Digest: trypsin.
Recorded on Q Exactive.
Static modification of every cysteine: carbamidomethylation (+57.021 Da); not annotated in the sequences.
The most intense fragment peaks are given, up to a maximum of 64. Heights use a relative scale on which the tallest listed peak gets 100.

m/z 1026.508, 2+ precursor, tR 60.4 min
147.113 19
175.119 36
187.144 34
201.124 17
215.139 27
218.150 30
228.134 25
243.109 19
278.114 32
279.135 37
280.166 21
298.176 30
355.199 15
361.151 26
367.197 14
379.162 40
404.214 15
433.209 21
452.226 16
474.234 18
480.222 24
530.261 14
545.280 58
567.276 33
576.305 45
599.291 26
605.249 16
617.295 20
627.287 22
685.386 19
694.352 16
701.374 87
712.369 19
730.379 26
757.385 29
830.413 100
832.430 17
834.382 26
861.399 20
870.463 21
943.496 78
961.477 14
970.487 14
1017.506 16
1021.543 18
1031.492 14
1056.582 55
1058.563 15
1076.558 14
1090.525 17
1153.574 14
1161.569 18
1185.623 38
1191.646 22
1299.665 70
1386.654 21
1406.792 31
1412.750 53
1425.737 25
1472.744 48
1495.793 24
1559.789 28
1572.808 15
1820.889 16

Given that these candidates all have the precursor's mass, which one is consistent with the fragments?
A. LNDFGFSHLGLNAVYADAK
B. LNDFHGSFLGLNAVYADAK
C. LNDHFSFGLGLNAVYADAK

C: LNDHFSFGLGLNAVYADAK. Matches (b and y ions) = 8 for A, 10 for B and 14 for C.

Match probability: 0.90
Peak assignments:
147.113	y1
201.124	y2-NH3
218.150	y2
228.134	b2
404.214	y4
452.226	a4
480.222	b4
567.276	y5
599.291	a5
627.287	b5
861.399	b7
961.477	y18-NH3++
1017.506	precursor-H2O++
1021.543	y10
1031.492	b9
1191.646	y12
1386.654	b13
1425.737	y14
1572.808	y15
Further peaks fit a co-eluting peptide: YNTLM(+15.99)LNELIEGVNQQR, 2+, precursor 1026.01. Ions: y1 175.119, b2 278.114, b3 379.162, y4 545.280, y6 701.374, y7 830.413, y8 943.496, y9 1056.582, y10 1185.623, y11 1299.665, y12 1412.750, y13 1559.789